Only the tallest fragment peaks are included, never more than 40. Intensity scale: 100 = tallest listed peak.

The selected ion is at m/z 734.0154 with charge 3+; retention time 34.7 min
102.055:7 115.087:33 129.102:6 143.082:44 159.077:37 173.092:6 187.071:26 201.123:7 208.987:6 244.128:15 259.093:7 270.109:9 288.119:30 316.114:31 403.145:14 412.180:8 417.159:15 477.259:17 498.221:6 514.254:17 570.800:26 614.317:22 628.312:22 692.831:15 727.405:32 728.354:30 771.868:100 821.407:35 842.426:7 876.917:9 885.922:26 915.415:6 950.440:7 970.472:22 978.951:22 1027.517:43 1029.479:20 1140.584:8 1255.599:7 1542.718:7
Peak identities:
- y3 +C(pam)RK, 477.259
- y4 +H, 614.317
- y5 +L, 727.405
- y6 +D, 842.426
- y8 +GA, 970.472
- y9 +G, 1027.517
- y9++, 514.254
- y10 +L, 1140.584
- y10++, 570.800
- y11 +D, 1255.599
- y11++, 628.312
- y12++ +E, 692.831
- y13++ +A, 728.354
- y14 +S, 1542.718
- y14++, 771.868
- y15++ +V, 821.407
- y16++ +E, 885.922
- y17++ +E, 950.440
- y18++ +G, 978.951
- y19++ +T, 1029.479
- b2 +AA, 143.082
- b3 +T, 244.128
- y1-H2O, 129.102
- y16-H2O++, 876.917
- b5-H2O, 412.180
- a2, 115.087
- int TG, 159.077
- int AT, 173.092
- int GE, 187.071
- int EE, 259.093
- int TGE-H2O, 270.109
- int TGE, 288.119
- int GEE, 316.114
- int SAED, 403.145
- int TGEE, 417.159
- Imm-E, 102.055
Call: AATGEEVSAEDLGGADLHC(pam)RK
Posterior probability: 75%

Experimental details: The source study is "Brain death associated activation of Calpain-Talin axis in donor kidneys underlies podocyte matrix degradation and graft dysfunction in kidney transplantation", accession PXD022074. Organism: Homo sapiens. Experimental condition: run type: fraction series; material: kidney cortex biopsy, pooled; fraction: gel slice 12. The peptides result from digestion with trypsin. Note that the instrument was Q Exactive HF.